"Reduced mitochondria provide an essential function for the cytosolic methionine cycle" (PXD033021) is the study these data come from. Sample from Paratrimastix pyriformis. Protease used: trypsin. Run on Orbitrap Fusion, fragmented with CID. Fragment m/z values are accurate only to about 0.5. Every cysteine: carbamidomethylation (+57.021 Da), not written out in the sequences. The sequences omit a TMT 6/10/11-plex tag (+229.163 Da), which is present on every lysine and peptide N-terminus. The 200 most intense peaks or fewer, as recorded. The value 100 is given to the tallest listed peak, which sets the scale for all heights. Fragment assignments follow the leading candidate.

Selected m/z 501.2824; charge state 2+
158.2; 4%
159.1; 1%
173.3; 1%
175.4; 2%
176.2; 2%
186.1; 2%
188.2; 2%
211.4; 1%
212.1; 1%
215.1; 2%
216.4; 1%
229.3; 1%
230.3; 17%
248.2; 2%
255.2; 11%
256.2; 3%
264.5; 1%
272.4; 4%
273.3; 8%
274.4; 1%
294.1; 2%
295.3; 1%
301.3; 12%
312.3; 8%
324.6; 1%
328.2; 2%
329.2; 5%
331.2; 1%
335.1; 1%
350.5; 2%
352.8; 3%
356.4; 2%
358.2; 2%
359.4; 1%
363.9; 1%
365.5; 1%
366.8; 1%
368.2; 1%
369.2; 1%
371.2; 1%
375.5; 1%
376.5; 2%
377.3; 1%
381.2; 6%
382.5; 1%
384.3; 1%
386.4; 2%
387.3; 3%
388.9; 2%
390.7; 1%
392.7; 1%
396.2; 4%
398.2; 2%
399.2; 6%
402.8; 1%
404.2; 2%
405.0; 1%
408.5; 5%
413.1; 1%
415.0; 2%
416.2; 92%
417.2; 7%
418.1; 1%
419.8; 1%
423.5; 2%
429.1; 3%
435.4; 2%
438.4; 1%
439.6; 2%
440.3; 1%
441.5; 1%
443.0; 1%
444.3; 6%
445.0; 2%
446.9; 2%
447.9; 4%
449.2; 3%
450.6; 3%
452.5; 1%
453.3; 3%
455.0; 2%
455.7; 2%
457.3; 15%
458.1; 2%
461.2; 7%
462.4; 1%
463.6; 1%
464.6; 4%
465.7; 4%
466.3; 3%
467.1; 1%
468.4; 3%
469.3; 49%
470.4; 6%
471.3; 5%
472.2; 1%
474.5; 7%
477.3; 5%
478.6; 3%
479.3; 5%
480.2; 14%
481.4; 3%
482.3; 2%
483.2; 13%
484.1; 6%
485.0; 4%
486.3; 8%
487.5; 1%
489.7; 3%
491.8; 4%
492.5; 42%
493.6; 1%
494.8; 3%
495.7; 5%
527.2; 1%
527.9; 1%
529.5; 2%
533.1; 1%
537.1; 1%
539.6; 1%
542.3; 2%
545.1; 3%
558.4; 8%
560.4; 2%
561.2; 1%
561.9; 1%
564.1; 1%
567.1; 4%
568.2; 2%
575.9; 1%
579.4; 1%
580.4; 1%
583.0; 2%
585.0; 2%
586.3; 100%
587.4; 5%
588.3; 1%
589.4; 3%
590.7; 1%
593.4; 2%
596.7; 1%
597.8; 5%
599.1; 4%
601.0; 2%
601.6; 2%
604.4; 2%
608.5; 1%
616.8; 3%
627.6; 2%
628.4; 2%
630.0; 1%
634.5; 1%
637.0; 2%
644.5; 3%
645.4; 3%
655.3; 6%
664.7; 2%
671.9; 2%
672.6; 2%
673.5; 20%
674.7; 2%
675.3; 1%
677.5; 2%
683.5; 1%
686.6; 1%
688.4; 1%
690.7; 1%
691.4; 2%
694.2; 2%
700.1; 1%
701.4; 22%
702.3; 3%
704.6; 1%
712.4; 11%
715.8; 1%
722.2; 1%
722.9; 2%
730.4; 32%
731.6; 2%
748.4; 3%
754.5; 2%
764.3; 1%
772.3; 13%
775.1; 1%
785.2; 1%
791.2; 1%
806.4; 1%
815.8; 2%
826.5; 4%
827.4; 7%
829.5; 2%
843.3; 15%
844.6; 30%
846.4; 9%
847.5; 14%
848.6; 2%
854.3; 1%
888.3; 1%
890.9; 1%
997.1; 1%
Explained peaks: 255.2 = y(2)-NH3, 301.3 = b(1), 329.2 = y(3), 358.2 = b(2), 399.2 = y(4)-NH3, 416.2 = y(4), 417.2 = y(4) iso1, 457.3 = b(3), 458.1 = b(3) iso1, 492.5 = precursor-H2O²⁺, 586.3 = b(4), 587.4 = b(4) iso1, 655.3 = b(5)-H2O, 673.5 = b(5), 701.4 = y(7), 702.3 = y(7) iso1, 712.4 = b(6)-H2O, 730.4 = b(6), 827.4 = b(7)
Proposed sequence: AGVESGPR, probability 0.99
PTMs: only the fixed ones
Calculated monoisotopic mass: 1000.5504 Da
Backbone bonds with an ion: 7 of 7
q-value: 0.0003
Order taken from the database: none